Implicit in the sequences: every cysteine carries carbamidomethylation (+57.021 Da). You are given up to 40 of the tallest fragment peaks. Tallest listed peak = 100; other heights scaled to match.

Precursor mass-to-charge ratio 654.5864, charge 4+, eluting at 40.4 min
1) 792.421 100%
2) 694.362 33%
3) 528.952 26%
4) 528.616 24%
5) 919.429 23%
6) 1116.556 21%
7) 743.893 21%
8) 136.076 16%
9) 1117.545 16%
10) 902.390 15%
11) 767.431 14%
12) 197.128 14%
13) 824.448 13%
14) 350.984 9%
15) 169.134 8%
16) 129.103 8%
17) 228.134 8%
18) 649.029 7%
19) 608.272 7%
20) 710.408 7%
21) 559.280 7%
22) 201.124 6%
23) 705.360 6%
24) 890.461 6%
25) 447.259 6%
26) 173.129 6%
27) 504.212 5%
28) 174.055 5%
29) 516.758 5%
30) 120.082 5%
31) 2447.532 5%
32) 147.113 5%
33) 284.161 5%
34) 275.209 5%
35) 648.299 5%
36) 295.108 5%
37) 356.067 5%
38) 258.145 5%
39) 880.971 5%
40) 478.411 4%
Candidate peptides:
* INEM(+15.99)LSTNLPVSLAPEKEDNEKK 0.90
Modified residues: oxidation on M4; Formula: C111H187N29O41S; Calculated mass: 2614.3160 Da; Explained intensity: 69%; Bonds covered: 10 of 22; Neutral mass: 2614.316 Da; Order not fixed by the main ion series: I1-N2, E3-M4, L5-N8, S12-A14, P15-E16, K17-E21
Peak annotations: 129.10 = y1-H2O, 147.11 = y1, 169.13 = int. PV-CO, 173.13 = int. LS-CO, 197.13 = int. PV, 201.12 = int. LS, 228.13 = b2, 258.15 = int. EK, 275.21 = y2, 284.16 = int. PVS, 504.21 = b4, 528.62 = y14+++, 528.95 = y14+++ M+1, 694.36 = y12++, 743.89 = y13++, 792.42 = y14++, 890.46 = y7, 902.39 = b8-NH3, 919.43 = b8, 1116.56 = y9

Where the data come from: Taxon: Homo sapiens. Digestion of the proteins employed trypsin. Method used for fragmentation: HCD.